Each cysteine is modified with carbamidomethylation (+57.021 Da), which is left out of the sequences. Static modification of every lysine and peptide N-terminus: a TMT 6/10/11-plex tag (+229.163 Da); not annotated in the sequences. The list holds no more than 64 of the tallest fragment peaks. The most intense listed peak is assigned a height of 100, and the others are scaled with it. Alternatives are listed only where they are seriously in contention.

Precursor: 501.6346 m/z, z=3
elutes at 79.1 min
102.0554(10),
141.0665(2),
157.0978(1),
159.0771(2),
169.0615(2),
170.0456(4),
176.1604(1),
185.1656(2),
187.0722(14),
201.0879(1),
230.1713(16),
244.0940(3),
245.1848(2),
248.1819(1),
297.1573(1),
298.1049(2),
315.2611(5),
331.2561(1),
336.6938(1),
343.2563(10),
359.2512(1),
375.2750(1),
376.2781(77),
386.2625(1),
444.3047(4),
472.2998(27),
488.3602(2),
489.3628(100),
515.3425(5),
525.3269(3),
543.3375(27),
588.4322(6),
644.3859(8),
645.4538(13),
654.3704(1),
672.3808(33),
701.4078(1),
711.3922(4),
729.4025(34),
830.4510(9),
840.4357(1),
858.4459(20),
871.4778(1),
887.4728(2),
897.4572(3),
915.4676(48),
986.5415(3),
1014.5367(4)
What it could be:
#1 LEAEGEGVIK	almost certain, 99%
Theoretical neutral mass: 1501.8758 Da
Intensity explained: 96%
Backbone bonds with an ion: 9 of 9
From protein: DNA-directed RNA polymerase subunit alpha (rpoA, B8G1Z4)
Neutral mass: 1501.882 Da
Residues the ladder does not order: none
Labelled peaks:
376.28	y1
489.36	y2
245.18	y2^2
588.43	y3
645.45	y4
343.26	b1
472.30	b2
543.34	b3
672.38	b4
729.40	b5
858.45	b6
915.47	b7
1014.54	b8
359.25	y1-NH3
525.33	b3-H2O
654.37	b4-H2O
711.39	b5-H2O
840.44	b6-H2O
897.46	b7-H2O
315.26	a1
444.30	a2
515.34	a3
644.39	a4
701.41	a5
830.45	a6
887.47	a7
986.54	a8
157.10	internal-GV
159.08	internal-EG-CO
169.06	internal-EG-H2O
187.07	internal-EG
201.09	internal-EA
244.09	internal-GEG
102.06	immonium E
230.17	cleaved tag

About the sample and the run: The specimen is from Desulfitobacterium hafniense DCB-2. Conditions of this sample: strain: DCB-2; material: cells; extract: OFF-Gel peptide fraction; fraction: 01. Proteolysis was carried out with trypsin. The instrument was Orbitrap Fusion Lumos, and the fragmentation method was HCD.